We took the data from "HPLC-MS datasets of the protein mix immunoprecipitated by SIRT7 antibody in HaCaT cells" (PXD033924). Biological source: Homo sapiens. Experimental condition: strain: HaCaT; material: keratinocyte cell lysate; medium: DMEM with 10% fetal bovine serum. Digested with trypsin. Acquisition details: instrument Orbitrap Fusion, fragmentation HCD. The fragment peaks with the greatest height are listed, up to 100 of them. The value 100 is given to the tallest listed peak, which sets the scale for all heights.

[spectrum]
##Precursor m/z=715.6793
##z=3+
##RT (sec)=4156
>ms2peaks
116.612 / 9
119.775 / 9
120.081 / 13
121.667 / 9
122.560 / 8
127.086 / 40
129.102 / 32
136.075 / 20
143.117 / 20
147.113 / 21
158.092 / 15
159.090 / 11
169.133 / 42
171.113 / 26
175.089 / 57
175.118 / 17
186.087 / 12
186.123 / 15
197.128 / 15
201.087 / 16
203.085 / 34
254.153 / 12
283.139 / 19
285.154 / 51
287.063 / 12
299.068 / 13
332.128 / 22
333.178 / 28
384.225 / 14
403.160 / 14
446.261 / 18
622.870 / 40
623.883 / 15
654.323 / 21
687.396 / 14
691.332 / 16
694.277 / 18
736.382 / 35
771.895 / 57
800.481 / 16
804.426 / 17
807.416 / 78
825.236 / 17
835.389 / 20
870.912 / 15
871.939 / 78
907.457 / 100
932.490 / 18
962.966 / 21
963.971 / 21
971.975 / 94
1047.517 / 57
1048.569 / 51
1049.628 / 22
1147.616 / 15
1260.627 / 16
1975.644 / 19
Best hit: AMEAEAAGLREQLEEEAAAR
Estimated confidence: 90%
Modifications: none
Elemental formula: C87H145N27O34S
Intensity explained: 45%
Species: Homo sapiens
Precursor neutral mass: 2144.016 Da
Peak assignments:
internal-GL-CO	143.117
y1-NH3	158.092
internal-GL	171.113
a2	175.089
y1	175.118
internal-EA	201.087
b2	203.085
b3	332.128
b4	403.160
y13^2	736.382
y14^2	771.895
y15^2	807.416
y16^2	871.939
y17^2	907.457
y18-H2O^2	962.966
y18^2	971.975